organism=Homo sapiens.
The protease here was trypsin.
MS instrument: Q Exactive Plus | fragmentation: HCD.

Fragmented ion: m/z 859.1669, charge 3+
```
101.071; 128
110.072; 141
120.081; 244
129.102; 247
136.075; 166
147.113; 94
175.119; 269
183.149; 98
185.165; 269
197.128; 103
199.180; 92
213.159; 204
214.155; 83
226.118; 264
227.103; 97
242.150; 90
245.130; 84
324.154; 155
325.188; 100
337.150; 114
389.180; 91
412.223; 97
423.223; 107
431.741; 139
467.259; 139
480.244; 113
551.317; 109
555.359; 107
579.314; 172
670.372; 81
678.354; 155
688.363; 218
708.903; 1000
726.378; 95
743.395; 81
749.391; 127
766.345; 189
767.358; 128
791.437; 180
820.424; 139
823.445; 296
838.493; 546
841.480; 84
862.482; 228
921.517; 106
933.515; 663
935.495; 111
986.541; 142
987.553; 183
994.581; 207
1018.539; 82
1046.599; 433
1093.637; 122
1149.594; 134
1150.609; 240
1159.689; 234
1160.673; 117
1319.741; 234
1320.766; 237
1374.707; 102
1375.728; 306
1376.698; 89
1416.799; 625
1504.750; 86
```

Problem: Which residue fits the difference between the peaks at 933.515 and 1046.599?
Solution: The two peaks differ by 113.084; this matches leucine or isoleucine (L/I), residue mass 113.084.

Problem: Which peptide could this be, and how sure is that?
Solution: LPHSTAALAALLPPEVGVPWGLPLR
Match probability: 99%
Also possible: none close

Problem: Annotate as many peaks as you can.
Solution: 110.072 (immonium H); 175.119 (y(1)); 183.149 (a(2)); 197.128 (int(VP)); 227.103 (int(PE)); 324.154 (int(PPE)); 423.223 (int(PPEV)); 431.741 (b(9)^2); 467.259 (b(10)^2); 480.244 (int(PPEVG)); 555.359 (y(5)); 579.314 (int(PPEVGV)); 678.354 (b(7)); 708.903 (y(13)^2); 791.437 (b(8)); 838.493 (y(7)); 862.482 (b(9)); 933.515 (b(10)); 994.581 (y(9)); 1046.599 (b(11)); 1093.637 (y(10)); 1159.689 (b(12)); 1319.741 (y(12)); 1416.799 (y(13))

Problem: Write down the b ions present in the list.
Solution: b7, b8, b9, b10, b11 and b12.

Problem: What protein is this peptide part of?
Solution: Peroxisomal leader peptide-processing protease (TYSND1, Q2T9J0), residues 313 to 337.

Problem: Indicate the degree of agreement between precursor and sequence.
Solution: Error +4.0 ppm vs. calculated m/z 859.1635.

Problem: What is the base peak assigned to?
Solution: That peak, m/z 708.903, is y(13)^2: the last 13 residues (PPEVGVPWGLPLR), charge 2+.